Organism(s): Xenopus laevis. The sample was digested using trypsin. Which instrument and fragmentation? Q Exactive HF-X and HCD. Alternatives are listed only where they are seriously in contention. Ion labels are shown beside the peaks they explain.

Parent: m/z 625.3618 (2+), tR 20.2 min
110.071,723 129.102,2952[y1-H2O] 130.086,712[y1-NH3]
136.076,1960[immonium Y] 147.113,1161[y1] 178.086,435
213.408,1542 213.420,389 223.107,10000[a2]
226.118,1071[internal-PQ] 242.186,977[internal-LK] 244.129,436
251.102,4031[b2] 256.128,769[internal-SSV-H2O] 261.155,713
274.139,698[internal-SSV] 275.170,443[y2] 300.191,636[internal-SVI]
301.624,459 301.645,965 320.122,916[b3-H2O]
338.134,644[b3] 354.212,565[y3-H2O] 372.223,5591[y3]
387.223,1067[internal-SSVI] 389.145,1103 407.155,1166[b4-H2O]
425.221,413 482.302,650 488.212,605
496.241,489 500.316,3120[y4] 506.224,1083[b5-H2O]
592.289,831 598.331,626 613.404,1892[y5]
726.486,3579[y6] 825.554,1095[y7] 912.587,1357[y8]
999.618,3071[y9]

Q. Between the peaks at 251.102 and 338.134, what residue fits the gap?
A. The two peaks differ by 87.032; this matches serine (S), residue mass 87.032.

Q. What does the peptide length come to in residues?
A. It has 11 residues.

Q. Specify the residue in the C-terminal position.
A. Lysine, written K.

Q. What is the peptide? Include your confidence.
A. SYSSVILKPQK
Posterior probability: 0.99

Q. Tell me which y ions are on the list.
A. y1, y2, y3, y4, y5, y6, y7, y8 and y9.

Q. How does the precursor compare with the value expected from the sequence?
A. A theoretical m/z of 625.3612 puts the error at +1.0 ppm.